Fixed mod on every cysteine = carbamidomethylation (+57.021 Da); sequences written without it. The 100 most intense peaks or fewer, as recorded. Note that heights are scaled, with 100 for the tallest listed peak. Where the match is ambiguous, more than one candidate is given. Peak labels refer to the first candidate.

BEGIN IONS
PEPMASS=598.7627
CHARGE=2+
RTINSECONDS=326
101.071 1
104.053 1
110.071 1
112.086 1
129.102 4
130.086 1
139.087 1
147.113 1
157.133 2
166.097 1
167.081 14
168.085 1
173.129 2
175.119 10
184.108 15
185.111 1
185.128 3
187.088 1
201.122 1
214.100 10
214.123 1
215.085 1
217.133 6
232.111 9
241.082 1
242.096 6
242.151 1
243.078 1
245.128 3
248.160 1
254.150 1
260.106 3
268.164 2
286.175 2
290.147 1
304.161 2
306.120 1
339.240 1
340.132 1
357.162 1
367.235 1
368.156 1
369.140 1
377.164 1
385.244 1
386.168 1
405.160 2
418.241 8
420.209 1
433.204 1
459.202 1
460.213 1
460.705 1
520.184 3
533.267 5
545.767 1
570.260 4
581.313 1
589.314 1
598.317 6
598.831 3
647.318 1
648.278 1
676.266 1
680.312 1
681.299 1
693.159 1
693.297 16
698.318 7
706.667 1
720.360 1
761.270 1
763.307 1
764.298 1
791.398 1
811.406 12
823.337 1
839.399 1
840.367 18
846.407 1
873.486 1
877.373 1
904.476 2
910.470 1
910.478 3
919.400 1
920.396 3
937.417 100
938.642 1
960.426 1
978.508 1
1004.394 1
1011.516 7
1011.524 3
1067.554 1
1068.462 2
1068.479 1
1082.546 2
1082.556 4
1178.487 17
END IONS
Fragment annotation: y1 +R = 175.119, y2 +D = 290.147, y3 +K = 418.241, y4 +D = 533.267, y5 +C = 693.297, y6 +F = 840.367, y7 +P = 937.417, y8 +M = 1068.462, b2 +QM = 260.106, b3 +P = 357.162, y5-NH3 = 676.266, y6-NH3 = 823.337, y7-H2O = 919.400, y7-NH3 = 920.396, y7-NH3++ = 460.705, b2-H2O = 242.096, b2-NH3 = 243.078, b3-NH3 = 340.132, b6-H2O = 761.270, b8-H2O = 1004.394, a1 = 101.071, a2 = 232.111, internal PF-CO = 217.133, internal PF = 245.128, internal PFC = 405.160, internal PFCD = 520.184, internal PFCDK = 648.278, internal PFCDKD = 763.307, M immonium = 104.053, R-NH3 immonium = 112.086
Matches:
1) QMPFCDKDR [99%]
Elemental formula: C49H77N15O16S2 | Theoretical neutral mass: 1195.5114 Da | Precursor error: -0.5 ppm | Explained intensity: 56% | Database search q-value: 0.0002 | Stretches of unproven order: none

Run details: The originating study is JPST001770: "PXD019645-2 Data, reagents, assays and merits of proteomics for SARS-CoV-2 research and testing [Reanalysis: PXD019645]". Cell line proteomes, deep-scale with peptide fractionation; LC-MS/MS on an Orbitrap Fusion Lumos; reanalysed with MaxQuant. The digesting enzyme was trypsin. These spectra were measured on Orbitrap Fusion Lumos.